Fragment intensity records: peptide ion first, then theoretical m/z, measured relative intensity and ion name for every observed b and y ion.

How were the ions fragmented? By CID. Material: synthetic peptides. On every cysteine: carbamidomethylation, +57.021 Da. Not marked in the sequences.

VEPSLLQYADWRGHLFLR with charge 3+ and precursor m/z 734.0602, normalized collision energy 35
229.118, 2 (b2+)
542.812, 13 (y8++)
717.375, 4 (y11++)
781.405, 4 (y12++)
837.947, 9 (y13++)
894.489, 4 (y14++)
938.005, 4 (y15++)
986.531, 100 (y16++)

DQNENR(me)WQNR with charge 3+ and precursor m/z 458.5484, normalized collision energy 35
209.114, 2 (y3++)
244.093, 13 (b2+)
289.162, 2 (y2+)
358.136, 2 (b3+)
386.173, 2 (b6++)
387.212, 3 (y5++)
417.220, 5 (y3+)
444.233, 12 (y6++)
487.178, 2 (b4+)
508.755, 14 (y7++)
565.776, 100 (y8++)
603.300, 3 (y4+)

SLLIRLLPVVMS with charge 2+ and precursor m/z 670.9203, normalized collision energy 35
237.090, 5 (y2+)
336.159, 2 (y3+)
427.292, 5 (b4+)
503.345, 2 (b9++)
514.320, 4 (y9++)
532.280, 76 (y5+)
552.879, 28 (b10++)
570.862, 1 (y10++)
583.393, 4 (b5+)
618.399, 50 (b11++)
627.404, 2 (y11++)
645.364, 3 (y6+)
696.477, 4 (b6+)
758.448, 1 (y7+)
809.561, 100 (b7+)
914.549, 2 (y8+)
1005.682, 12 (b9+)
1104.750, 28 (b10+)

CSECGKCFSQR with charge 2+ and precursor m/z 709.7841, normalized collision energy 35
248.070, 8 (b2+)
303.178, 5 (y2+)
377.113, 11 (b3+)
390.210, 17 (y3+)
441.716, 2 (y7++)
515.183, 5 (b8++)
521.732, 30 (y8++)
537.143, 40 (b4+)
586.253, 22 (y9++)
594.165, 8 (b5+)
622.728, 9 (b10++)
629.769, 26 (y10++)
697.309, 100 (y5+)
722.260, 6 (b6+)
825.404, 9 (y6+)
882.425, 51 (y7+)
1029.359, 6 (b8+)
1042.456, 51 (y8+)
1116.391, 5 (b9+)
1171.498, 9 (y9+)
1244.449, 9 (b10+)
1258.530, 1 (y10+)

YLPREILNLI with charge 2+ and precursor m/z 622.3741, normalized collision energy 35
245.186, 5 (y2+)
277.155, 9 (b2+)
359.229, 7 (y3+)
435.774, 2 (y7++)
472.313, 7 (y4+)
484.300, 29 (y8++)
500.285, 43 (b8++)
530.309, 1 (b4+)
540.842, 3 (y9++)
556.827, 100 (b9++)
585.397, 3 (y5+)
659.351, 2 (b5+)
714.440, 2 (y6+)
772.435, 11 (b6+)
885.519, 13 (b7+)
967.594, 28 (y8+)
999.562, 19 (b8+)

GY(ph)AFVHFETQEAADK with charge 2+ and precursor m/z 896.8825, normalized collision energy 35
262.140, 4 (y2+)
301.058, 6 (b2+)
333.177, 5 (y3+)
372.096, 21 (b3+)
381.685, 1 (y7++)
404.214, 14 (y4+)
446.206, 2 (y8++)
451.683, 3 (b7++)
516.205, 3 (b8++)
519.164, 13 (b4+)
533.257, 10 (y5+)
566.729, 5 (b9++)
588.270, 9 (y10++)
618.232, 12 (b5+)
630.758, 7 (b10++)
637.804, 11 (y11++)
661.315, 7 (y6+)
695.279, 9 (b11++)
711.338, 16 (y12++)
730.798, 10 (b12++)
746.857, 15 (y13++)
755.291, 27 (b6+)
762.363, 19 (y7+)
766.316, 17 (b13++)
823.830, 21 (b14++)
868.372, 63 (y14++)
902.360, 4 (b7+)
1031.402, 25 (b8+)
1038.474, 42 (y9+)
1132.450, 9 (b9+)
1175.533, 100 (y10+)
1260.509, 9 (b10+)
1274.601, 17 (y11+)
1389.551, 16 (b11+)
1421.670, 4 (y12+)
1460.588, 11 (b12+)
1531.625, 18 (b13+)
1646.652, 12 (b14+)

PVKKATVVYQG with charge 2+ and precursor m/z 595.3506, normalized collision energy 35
197.128, 2 (b2+)
204.098, 5 (y2+)
262.681, 2 (b5++)
325.223, 2 (b3+)
367.161, 14 (y3+)
412.274, 2 (b8++)
453.318, 4 (b4+)
466.230, 11 (y4+)
493.805, 13 (b9++)
497.290, 6 (y9++)
524.355, 5 (b5+)
546.824, 7 (y10++)
557.835, 100 (b10++)
565.298, 7 (y5+)
625.403, 4 (b6+)
666.346, 1 (y6+)
724.472, 19 (b7+)
823.540, 39 (b8+)
865.478, 6 (y8+)
986.603, 25 (b9+)
993.573, 8 (y9+)

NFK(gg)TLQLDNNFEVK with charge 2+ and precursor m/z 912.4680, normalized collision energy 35
262.119, 1 (b2+)
375.224, 12 (y3+)
504.257, 57 (b3+)
522.292, 17 (y4+)
553.777, 1 (y9++)
605.304, 24 (b4+)
636.335, 18 (y5+)
651.826, 2 (b10++)
660.843, 1 (y11++)
718.388, 38 (b5+)
725.360, 6 (b11++)
750.378, 57 (y6+)
781.912, 62 (y12++)
789.881, 5 (b12++)
839.415, 7 (b13++)
846.447, 53 (b6+)
855.446, 38 (y13++)
865.405, 99 (y7+)
959.531, 37 (b7+)
978.489, 97 (y8+)
1074.558, 23 (b8+)
1106.548, 68 (y9+)
1188.601, 10 (b9+)
1219.632, 55 (y10+)
1302.644, 11 (b10+)
1320.679, 100 (y11+)
1449.712, 12 (b11+)
1562.817, 9 (y12+)
1578.755, 13 (b12+)
1677.823, 13 (b13+)

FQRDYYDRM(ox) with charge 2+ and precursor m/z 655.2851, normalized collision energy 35
322.154, 38 (y2+)
547.262, 62 (b4+)
572.762, 100 (b8++)
581.751, 75 (y8++)
763.308, 25 (y5+)
878.335, 12 (y6+)
988.416, 100 (b7+)

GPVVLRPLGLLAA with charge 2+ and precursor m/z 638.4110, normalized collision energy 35
254.150, 1 (b3+)
274.176, 2 (y3+)
353.218, 2 (b4+)
466.302, 4 (b5+)
501.827, 9 (b10++)
558.369, 57 (b11++)
593.887, 100 (b12++)
609.900, 2 (y12++)
622.404, 16 (b6+)
654.419, 10 (y7+)
810.520, 7 (y8+)
832.540, 4 (b8+)
889.562, 2 (b9+)
923.604, 8 (y9+)
1002.646, 12 (b10+)
1022.672, 4 (y10+)
1115.730, 6 (b11+)

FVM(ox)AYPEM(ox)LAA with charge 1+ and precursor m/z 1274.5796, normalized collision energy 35
628.280, 4 (b5+)
647.307, 67 (y6+)
725.333, 1 (b6+)
810.370, 13 (y7+)
854.375, 4 (b7+)
881.407, 6 (y8+)
1001.411, 16 (b8+)
1028.443, 5 (y9+)
1114.495, 72 (b9+)
1185.532, 100 (b10+)

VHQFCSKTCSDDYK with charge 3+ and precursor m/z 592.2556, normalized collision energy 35
237.135, 18 (b2+)
310.176, 35 (y2+)
365.193, 6 (b3+)
425.203, 4 (y3+)
444.674, 2 (y7++)
512.262, 2 (b4+)
540.230, 2 (y4+)
552.237, 4 (y9++)
574.752, 10 (b9++)
618.268, 1 (b10++)
627.262, 2 (y5+)
632.253, 3 (y10++)
672.292, 3 (b5+)
675.782, 7 (b11++)
705.787, 18 (y11++)
733.295, 100 (b12++)
759.324, 2 (b6+)
769.816, 61 (y12++)
787.293, 3 (y6+)
814.827, 2 (b13++)
838.346, 2 (y13++)
887.419, 2 (b7+)
888.340, 6 (y7+)